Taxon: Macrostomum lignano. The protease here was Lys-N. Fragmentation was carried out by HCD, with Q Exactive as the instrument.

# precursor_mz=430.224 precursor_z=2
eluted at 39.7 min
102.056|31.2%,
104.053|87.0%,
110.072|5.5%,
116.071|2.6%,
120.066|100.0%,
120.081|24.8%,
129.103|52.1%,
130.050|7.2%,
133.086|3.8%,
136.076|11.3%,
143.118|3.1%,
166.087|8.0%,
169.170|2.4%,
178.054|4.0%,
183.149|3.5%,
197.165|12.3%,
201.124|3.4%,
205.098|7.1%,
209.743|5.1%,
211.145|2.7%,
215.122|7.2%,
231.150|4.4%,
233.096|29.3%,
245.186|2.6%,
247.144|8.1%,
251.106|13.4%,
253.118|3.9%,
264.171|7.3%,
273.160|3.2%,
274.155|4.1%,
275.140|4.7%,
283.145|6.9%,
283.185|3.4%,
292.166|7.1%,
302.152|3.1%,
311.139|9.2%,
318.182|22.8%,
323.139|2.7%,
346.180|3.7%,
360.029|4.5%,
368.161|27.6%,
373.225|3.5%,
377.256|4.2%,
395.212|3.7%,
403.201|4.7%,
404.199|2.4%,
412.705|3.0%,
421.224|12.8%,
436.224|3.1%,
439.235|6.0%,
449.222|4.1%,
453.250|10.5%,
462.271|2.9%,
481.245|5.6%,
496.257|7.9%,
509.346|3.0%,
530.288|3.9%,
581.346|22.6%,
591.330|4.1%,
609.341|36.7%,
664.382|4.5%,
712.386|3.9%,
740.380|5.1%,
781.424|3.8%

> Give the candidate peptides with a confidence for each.
* KYFGLMT: 99%

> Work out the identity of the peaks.
102.056 [y1-H2O], 104.053 [Imm-M], 120.066 [y1], 120.081 [Imm-F], 136.076 [Imm-Y], 205.098 [int. FG], 233.096 [y2-H2O], 251.106 [y2], 264.171 [a2], 274.155 [b2-H2O], 275.140 [b2-NH3], 283.145 [int. YF-CO], 292.166 [b2], 302.152 [int. GLM], 311.139 [int. YF], 318.182 [int. FGL], 346.180 [y3-H2O], 368.161 [int. YFG], 403.201 [y4-H2O], 439.235 [b3], 449.222 [int. FGLM], 481.245 [int. YFGL], 496.257 [b4], 581.346 [a5], 591.330 [b5-H2O], 609.341 [b5], 712.386 [a6], 740.380 [b6]

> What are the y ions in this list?
y1 and y2.

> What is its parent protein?
Heterogeneous nuclear ribonucleoprotein A1 (A0A1I8J503), residues 862 to 868; the same sequence is also encoded elsewhere (other genes: 5).